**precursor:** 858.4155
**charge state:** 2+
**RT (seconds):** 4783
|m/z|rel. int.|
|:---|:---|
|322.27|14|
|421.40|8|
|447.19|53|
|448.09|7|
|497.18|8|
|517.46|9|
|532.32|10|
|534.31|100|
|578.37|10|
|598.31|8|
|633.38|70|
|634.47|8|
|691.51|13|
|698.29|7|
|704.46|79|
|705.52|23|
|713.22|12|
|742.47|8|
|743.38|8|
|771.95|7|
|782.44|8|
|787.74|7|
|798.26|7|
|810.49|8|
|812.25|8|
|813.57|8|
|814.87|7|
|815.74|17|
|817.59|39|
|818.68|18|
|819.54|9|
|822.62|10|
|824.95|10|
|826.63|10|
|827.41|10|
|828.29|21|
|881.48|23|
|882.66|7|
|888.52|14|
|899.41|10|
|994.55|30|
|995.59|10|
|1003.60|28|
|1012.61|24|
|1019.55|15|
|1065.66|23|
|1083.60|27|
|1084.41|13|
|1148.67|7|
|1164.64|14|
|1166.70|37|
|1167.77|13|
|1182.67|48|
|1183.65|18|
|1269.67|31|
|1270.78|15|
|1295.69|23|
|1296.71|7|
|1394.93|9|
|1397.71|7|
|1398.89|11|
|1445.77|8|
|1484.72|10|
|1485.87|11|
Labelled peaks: {"447.19": "y5+", "534.31": "y6+", "633.38": "y7+", "704.46": "y8+", "817.59": "y9+", "888.52": "y10+", "1003.60": "y11+", "1166.70": "y12+", "1295.69": "y13+", "814.87": "y16++", "322.27": "b3+", "421.40": "b4+", "828.29": "b7+", "899.41": "b8+", "1012.61": "b9+", "1083.60": "b10+", "1182.67": "b11+", "1269.67": "b12+", "1397.71": "b14+", "1484.72": "b15+", "1148.67": "y12-H2O+", "532.32": "b5-H2O+", "810.49": "b7-H2O+", "881.48": "b8-H2O+", "994.55": "b9-H2O+", "1164.64": "b11-H2O+", "448.09": "y5+ isotope", "634.47": "y7+ isotope", "705.52": "y8+ isotope", "818.68": "y9+ isotope", "882.66": "b8-H2O+ isotope", "995.59": "b9-H2O+ isotope", "1084.41": "b10+ isotope", "1167.77": "y12+ isotope", "1183.65": "b11+ isotope", "1270.78": "b12+ isotope", "1296.71": "y13+ isotope", "1485.87": "b15+ isotope"}
Likeliest peptide: SYAVEYDALAVSGASGR (confidence 99%)
Modifications: none | Chemical formula: C74H114N20O27 | Backbone bonds with an ion: 13 of 16 | Residues whose order the peaks leave open: Y2-A3, G13-A14, G16-R17

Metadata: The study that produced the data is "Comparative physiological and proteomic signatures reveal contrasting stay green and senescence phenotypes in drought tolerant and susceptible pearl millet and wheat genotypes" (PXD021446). The study covers Triticum aestivum and [Pennisetum] glaucum subsp. monodii. Enzyme used for proteolysis: trypsin. Instrument: LTQ Orbitrap Elite, CID. The fragment scans are low resolution (about ±0.5 m/z).